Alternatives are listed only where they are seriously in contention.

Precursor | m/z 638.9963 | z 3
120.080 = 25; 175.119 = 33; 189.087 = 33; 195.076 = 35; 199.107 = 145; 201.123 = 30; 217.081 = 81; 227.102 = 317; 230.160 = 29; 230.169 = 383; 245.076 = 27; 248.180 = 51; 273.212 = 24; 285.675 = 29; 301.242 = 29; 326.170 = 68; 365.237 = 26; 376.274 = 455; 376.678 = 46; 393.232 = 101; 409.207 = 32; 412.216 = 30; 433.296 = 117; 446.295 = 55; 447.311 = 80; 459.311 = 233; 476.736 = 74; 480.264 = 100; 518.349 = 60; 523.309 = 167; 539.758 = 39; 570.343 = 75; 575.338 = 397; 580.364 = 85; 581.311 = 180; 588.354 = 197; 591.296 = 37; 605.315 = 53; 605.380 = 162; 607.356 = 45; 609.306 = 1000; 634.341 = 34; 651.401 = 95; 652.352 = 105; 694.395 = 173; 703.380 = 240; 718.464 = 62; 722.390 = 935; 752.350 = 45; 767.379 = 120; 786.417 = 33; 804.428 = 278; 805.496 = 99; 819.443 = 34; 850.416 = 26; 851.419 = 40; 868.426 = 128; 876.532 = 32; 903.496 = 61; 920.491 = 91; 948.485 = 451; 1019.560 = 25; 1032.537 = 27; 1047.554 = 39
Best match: [TMT6plex]-YSEIPEVTDEM[Oxidation]K[TMT6plex] (prob. 99%)
Formula: C78[13C]8H137N15[15N]2O29S; Calculated monoisotopic mass: 1913.9698 Da; Precursor error: -1.4 ppm; Explained intensity: 76%; Bonds covered: 11 of 11; Source protein: Hulk, isoform F (hlk, E1JGY6); Location: 590-601; Taxon: Drosophila melanogaster; Precursor neutral mass: 1913.967 Da; Order not shown by the fragments: none
Fragment assignments: int. SE-CO (189.087) | int. PE-CO (199.107) | int. VT (201.123) | int. SE (217.081) | int. PE (227.102) | cleaved tag (230.169) | int. DE (245.076) | int. PEV (326.170) | a1 (365.237) | y1 (376.274) | b1 (393.232) | y2-CH4SO (459.311) | b2 (480.264) | y2 (523.309) | a3 (581.311) | y3-CH4SO (588.354) | b3-H2O (591.296) | b3 (609.306) | y3-H2O (634.341) | y3 (652.352) | a4 (694.395) | y4-CH4SO (703.380) | b4 (722.390) | y4 (767.379) | y5-CH4SO (804.428) | b5 (819.443) | y5-H2O (850.416) | y5 (868.426) | y6-CH4SO (903.496) | a6 (920.491) | b6 (948.485) | a7 (1019.560) | y7-CH4SO (1032.537) | b7 (1047.554)

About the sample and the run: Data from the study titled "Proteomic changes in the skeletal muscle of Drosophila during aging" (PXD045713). The sample comes from Drosophila melanogaster. Proteins were cut into peptides with trypsin. Instrument = Orbitrap Fusion; fragmentation = HCD.